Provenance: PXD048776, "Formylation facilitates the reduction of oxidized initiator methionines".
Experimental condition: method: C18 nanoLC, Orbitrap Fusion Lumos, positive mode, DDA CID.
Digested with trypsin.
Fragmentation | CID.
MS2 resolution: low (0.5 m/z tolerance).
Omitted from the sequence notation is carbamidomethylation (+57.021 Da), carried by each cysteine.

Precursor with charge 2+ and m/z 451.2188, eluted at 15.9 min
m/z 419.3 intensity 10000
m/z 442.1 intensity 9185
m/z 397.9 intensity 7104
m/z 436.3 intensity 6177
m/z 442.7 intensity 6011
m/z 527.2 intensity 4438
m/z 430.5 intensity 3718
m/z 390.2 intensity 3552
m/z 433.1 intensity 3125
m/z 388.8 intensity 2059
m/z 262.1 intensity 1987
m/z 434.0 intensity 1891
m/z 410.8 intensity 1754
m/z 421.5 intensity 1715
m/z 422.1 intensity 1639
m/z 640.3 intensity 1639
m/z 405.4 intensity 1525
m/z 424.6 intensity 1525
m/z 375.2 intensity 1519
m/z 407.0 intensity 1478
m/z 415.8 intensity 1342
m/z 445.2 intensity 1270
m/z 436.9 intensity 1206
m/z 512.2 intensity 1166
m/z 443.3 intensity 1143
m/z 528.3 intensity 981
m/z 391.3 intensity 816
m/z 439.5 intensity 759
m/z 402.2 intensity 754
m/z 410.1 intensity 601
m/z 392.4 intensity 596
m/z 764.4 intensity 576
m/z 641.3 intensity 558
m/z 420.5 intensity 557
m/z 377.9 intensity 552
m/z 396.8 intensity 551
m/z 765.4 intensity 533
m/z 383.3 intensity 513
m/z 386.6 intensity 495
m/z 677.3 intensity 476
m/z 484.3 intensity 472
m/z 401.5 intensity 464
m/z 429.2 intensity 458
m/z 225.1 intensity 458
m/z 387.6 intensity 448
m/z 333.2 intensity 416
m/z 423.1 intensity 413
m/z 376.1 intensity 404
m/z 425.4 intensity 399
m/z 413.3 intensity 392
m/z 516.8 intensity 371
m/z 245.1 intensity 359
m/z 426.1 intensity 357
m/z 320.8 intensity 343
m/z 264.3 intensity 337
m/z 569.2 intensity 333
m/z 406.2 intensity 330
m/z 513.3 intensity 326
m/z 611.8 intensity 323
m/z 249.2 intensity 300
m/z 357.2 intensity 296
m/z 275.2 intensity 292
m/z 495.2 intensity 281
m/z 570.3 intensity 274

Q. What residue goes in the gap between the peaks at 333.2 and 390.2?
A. The residue mass of glycine (G) is 57.0, which matches the gap of 57.0.

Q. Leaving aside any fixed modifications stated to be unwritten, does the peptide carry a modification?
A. Reportable modification: yes; oxidation on M1.

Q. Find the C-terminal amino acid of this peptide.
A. Arginine (R).

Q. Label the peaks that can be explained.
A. p-H2O^2 at 442.1, y(5) at 527.2, y(4) at 390.2, y(2) or b(2) at 262.1, b(6) or y(6) at 640.3, b(3) at 375.2, b(4) at 512.2, y(5) M+1 at 528.3, y(4) M+1 at 391.3, y(3) at 333.2, b(3) M+1 at 376.1, b(5) at 569.2, b(4) M+1 at 513.3, b(3)-H2O at 357.2, b(4)-NH3 at 495.2

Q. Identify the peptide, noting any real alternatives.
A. M[Oxidation]NLHGASR
Match probability: 0.99

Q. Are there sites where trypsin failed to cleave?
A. No.

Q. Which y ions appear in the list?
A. y3, y4 and y5.

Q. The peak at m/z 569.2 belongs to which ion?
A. The annotation at m/z 569.2 is b(5), which stands for the first 5 residues (MNLHG), charge 1+.

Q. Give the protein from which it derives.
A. Co-chaperone protein DjlA (djlA, Q7AHS5), residues 87 to 94.